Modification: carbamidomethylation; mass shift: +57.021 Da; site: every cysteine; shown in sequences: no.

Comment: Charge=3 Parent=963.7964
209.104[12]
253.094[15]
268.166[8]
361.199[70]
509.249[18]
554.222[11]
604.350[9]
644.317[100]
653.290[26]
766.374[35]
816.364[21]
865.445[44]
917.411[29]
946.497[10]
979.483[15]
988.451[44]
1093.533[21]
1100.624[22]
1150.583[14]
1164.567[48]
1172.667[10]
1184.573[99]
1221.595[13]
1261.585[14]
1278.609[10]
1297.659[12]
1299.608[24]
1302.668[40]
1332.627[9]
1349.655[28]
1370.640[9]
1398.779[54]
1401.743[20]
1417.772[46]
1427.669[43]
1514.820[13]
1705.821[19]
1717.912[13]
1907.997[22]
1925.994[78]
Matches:
#1 HDSVDVLVNNAGGALGADPVATGDPADWR, 99%
PTMs: none
Calculated monoisotopic mass: 2888.3689 Da
Precursor error: -0.5 ppm
Backbone bonds with an ion: 20 of 28
Source protein: NADP-dependent 3-hydroxy acid dehydrogenase YdfG (ydfG, A0ABY3Z3P7)
Protein's organism: Streptomyces rimosus
Residues the ladder does not order: H1-D2, S3-D5, P19-V20, G23-D24, P25-D27, W28-R29
Peak labels: 361.199: y2 | 644.317: y5 | 816.364: y7 | 917.411: y8 | 988.451: y9 | 1184.573: y11 | 1299.608: y12 | 1370.640: y13 | 1427.669: y14 | 253.094: b2 | 554.222: b5 | 653.290: b6 | 766.374: b7 | 865.445: b8 | 979.483: b9 | 1093.533: b10 | 1164.567: b11 | 1221.595: b12 | 1278.609: b13 | 1349.655: b14 | 1705.821: b18 | 1261.585: b13-NH3 | 1332.627: b14-NH3 | 268.166: PVA internal

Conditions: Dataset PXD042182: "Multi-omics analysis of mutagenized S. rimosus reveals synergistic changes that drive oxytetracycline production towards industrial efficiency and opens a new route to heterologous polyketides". Organism of origin: Streptomyces rimosus subsp. rimosus. Digestion enzyme: trypsin. Measurements were performed with Q Exactive HF as the instrument. The software merged each recognised isotope cluster into one peak at charge 1.